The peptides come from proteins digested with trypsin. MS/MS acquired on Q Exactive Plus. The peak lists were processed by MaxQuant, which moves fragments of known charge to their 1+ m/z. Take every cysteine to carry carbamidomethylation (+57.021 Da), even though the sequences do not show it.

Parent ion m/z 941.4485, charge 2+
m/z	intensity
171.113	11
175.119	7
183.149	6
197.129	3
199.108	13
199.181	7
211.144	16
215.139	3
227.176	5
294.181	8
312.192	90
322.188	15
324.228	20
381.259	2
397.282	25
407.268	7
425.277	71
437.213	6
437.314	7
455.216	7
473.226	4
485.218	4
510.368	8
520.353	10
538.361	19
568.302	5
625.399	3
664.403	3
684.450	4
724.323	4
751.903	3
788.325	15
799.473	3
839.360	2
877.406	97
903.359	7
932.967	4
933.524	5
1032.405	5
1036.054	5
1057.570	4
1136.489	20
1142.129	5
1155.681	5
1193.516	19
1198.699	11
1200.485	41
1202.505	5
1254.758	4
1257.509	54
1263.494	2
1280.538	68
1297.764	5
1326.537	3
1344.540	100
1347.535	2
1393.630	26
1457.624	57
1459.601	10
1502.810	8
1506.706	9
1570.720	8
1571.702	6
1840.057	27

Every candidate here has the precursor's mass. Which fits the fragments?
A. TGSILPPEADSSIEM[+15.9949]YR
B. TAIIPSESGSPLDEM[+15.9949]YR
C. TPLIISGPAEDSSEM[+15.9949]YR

TPLIISGPAEDSSEM[+15.9949]YR, candidate C. Compare the matched b and y ions: 2 for A, 2 for B and 15 for C.

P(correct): 0.99
Ions assigned: 171.113 (a(2)); 175.119 (y(1)); 183.149 (internal PL-CO); 199.108 (b(2)); 199.181 (internal LI-CO); 211.144 (internal PL); 227.176 (internal LI); 294.181 (b(3)-H2O); 312.192 (b(3)); 324.228 (internal PLI); 397.282 (a(4)); 407.268 (b(4)-H2O); 425.277 (b(4)); 437.314 (internal PLII); 485.218 (y(3)); 510.368 (a(5)); 520.353 (b(5)-H2O); 538.361 (b(5)); 625.399 (b(6)); 664.403 (b(7)-H2O); 724.323 (y(6)-CH4SO); 788.325 (y(6)); 839.360 (y(7)-CH4SO); 903.359 (y(7)); 1032.405 (y(8)); 1136.489 (y(10)-CH4SO); 1193.516 (y(11)-CH4SO); 1200.485 (y(10)); 1257.509 (y(11)); 1280.538 (y(12)-CH4SO); 1326.537 (y(12)-H2O); 1344.540 (y(12)); 1393.630 (y(13)-CH4SO); 1457.624 (y(13)); 1506.706 (y(14)-CH4SO); 1570.720 (y(14)); 1571.702 (y(14) M+1)